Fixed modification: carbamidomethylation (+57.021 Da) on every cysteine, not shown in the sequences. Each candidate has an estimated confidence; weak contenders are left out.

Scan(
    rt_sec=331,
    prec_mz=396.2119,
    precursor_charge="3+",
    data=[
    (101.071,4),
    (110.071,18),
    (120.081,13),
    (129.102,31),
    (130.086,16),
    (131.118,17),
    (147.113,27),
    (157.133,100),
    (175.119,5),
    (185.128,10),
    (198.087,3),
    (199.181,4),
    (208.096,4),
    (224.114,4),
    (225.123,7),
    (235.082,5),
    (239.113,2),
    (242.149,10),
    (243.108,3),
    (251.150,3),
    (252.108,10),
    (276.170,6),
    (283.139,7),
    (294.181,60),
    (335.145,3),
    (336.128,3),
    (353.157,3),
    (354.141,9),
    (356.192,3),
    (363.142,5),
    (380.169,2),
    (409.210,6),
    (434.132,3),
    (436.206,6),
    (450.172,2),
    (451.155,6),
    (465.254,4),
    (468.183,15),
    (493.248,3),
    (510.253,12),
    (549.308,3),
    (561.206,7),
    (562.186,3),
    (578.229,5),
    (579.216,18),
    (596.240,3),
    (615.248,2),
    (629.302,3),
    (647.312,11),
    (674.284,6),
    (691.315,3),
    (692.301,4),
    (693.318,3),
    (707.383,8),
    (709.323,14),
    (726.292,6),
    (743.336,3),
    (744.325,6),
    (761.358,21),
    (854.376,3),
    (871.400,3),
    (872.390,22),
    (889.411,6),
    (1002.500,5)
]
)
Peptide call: AILQNHTDFK [almost certain]
Formula: C53H83N15O16; Calculated mass: 1185.6142 Da; Explained intensity: 74%; Bond coverage: 8 of 9; Stretches of unproven order: A1-I2
Peaks accounted for: 101.07 [imm Q], 110.07 [imm H], 120.08 [imm F], 129.10 [y(1)-H2O], 130.09 [y(1)-NH3], 147.11 [y(1)], 157.13 [a(2)], 185.13 [b(2)], 224.11 [int NH-CO], 239.11 [int HT], 242.15 [int LQ], 243.11 [int QN], 252.11 [int NH], 276.17 [y(2)-H2O], 294.18 [y(2)], 335.15 [int NHT-H2O], 336.13 [int HTD-H2O], 353.16 [int NHT], 354.14 [int HTD], 356.19 [int LQN], 380.17 [int QNH], 409.21 [y(3)], 436.21 [y(7)-H2O^2], 468.18 [int NHTD], 493.25 [int LQNH], 510.25 [y(4)], 629.30 [y(5)-H2O], 647.31 [y(5)], 744.33 [y(6)-NH3], 761.36 [y(6)], 871.40 [y(7)-H2O], 872.39 [y(7)-NH3], 889.41 [y(7)], 1002.50 [y(8)]

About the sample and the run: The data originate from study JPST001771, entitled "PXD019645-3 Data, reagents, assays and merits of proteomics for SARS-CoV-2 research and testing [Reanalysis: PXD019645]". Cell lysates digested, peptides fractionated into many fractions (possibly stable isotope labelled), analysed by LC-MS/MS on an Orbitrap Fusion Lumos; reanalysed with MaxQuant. Experimental condition: material: cells. enzyme=trypsin. Spectra were acquired on Orbitrap Fusion Lumos.